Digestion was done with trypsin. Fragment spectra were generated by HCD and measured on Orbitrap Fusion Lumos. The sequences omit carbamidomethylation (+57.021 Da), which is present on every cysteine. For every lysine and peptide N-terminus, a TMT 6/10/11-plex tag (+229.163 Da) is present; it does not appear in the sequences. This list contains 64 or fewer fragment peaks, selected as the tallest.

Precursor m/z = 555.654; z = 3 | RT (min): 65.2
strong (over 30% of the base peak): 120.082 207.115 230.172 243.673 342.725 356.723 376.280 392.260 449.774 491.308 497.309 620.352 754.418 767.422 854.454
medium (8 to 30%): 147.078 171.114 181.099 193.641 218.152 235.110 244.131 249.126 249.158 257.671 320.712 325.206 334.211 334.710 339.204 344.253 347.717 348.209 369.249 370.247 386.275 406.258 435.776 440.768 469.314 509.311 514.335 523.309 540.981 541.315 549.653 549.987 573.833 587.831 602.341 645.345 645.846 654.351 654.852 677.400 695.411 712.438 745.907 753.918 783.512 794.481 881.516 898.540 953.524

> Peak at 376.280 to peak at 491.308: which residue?
The residue mass of aspartate (D) is 115.027, which matches the gap of 115.028.

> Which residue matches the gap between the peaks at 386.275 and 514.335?
A gap of 128.060 fits glutamine (Q), residue mass 128.059.

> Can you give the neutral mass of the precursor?
The value is 1663.940 Da, the product of (m/z − 1.00728) and 3.

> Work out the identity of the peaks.
376.280 -> y1 +K | 491.308 -> y2 +D | 620.352 -> y3 +E | 767.422 -> y4 +F | 854.454 -> y5 +S | 953.524 -> y6 +V | 386.275 -> b1 +R | 193.641 -> b1²⁺ | 514.335 -> b2 +Q | 257.671 -> b2²⁺ | 712.438 -> b4 +PT | 356.723 -> b4²⁺ | 406.258 -> b5²⁺ +V | 898.540 -> b6 +S | 449.774 -> b6²⁺ | 523.309 -> b7²⁺ +F | 587.831 -> b8²⁺ +E | 645.345 -> b9²⁺ +D | 602.341 -> y3-H2O | 497.309 -> b2-NH3 | 249.158 -> b2-NH3²⁺ | 695.411 -> b4-NH3 | 347.717 -> b4-H2O²⁺ | 348.209 -> b4-NH3²⁺ | 794.481 -> b5-NH3 | 881.516 -> b6-NH3 | 440.768 -> b6-H2O²⁺ | 549.653 -> prec-H2O³⁺ | 207.115 -> internal-SF-CO | 235.110 -> internal-SF | 120.082 -> Imm-F | 230.172 -> cleaved tag | 645.846 -> b9²⁺ M+1

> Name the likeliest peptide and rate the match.
1. RQPTVSFEDK (confidence 0.99)